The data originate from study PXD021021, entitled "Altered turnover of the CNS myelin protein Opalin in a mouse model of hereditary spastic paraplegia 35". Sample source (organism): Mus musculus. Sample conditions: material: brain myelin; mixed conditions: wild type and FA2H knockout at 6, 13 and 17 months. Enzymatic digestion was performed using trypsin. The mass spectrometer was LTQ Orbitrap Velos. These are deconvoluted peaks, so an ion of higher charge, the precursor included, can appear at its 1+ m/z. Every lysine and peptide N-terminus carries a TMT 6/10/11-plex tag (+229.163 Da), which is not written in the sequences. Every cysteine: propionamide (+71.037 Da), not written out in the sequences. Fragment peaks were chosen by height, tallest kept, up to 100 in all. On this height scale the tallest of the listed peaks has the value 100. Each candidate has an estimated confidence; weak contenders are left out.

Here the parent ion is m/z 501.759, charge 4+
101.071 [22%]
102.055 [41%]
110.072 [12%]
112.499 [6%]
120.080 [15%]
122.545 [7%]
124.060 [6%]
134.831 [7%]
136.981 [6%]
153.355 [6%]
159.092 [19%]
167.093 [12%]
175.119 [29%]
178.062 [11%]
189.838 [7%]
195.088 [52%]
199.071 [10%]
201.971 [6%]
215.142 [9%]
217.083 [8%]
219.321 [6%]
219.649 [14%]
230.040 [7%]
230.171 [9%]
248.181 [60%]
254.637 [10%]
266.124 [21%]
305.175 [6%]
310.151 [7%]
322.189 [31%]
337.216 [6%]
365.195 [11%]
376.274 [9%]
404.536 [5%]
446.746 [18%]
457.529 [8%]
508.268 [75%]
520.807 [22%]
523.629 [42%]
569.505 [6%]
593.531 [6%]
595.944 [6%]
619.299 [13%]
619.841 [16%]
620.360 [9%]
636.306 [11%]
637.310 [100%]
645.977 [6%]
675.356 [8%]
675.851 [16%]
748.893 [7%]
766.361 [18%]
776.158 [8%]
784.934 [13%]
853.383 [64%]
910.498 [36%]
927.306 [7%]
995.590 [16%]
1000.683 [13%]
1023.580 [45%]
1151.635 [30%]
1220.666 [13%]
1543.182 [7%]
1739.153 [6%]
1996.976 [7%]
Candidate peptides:
- GHAVQSTLQSEEWFR 99%
Mods: only the fixed ones
Calculated mass: 2003.0064 Da
Bonds covered: 8 of 14
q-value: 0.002
From protein: Neurofilament heavy polypeptide (Nefh, P19246)
Residues: 278-292
Species: Mus musculus
Observed mass: 2003.007 Da
Matched peaks:
ion	m/z
imm. Q	101.071
imm. E	102.055
imm. H	110.072
imm. F	120.080
imm. W	159.092
y1	175.119
internal SE-H2O	199.071
internal SE	217.083
whole tag	230.171
y3^2+	254.637
y4-H2O^2+	310.151
y2	322.189
b7-H2O^2+	446.746
y3	508.268
y4-H2O	619.299
b10^2+	619.841
y4	637.310
b11-H2O^2+	675.356
b11-NH3^2+	675.851
b12^2+	748.893
y5	766.361
y6	853.383
b7	910.498
a8	995.590
b8	1023.580
b9	1151.635
b10-H2O	1220.666